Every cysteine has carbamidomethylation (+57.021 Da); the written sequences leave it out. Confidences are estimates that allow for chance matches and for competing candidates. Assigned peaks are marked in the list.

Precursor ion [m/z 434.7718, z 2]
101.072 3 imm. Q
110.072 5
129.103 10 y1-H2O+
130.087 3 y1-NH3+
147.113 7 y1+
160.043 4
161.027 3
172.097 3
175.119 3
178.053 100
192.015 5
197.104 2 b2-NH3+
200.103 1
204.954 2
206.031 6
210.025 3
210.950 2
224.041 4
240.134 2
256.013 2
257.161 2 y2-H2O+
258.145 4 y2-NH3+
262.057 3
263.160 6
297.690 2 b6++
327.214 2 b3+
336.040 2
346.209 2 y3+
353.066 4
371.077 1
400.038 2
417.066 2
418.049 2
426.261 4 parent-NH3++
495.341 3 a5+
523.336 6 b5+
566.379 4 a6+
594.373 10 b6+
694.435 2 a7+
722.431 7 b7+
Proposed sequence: GRIPVAQK
Confidence in the match: very high
Modifications: none; Calculated monoisotopic mass: 867.5290 Da; Precursor error: +0.0 ppm; Protein: Myeloid cell nuclear differentiation antigen (MNDA, P41218); Residues whose order the peaks leave open: G1-I3, P4-V5

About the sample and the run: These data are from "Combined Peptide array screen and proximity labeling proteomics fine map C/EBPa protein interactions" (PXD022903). The specimen is from Homo sapiens. Recorded for this sample: strain: NB4; material: cells; extract: neutravidin pulldown of biotinylated proteins; method: BioID, label-free DDA, Q Exactive HF-X. The protease here was trypsin. Fragment ions were generated by HCD.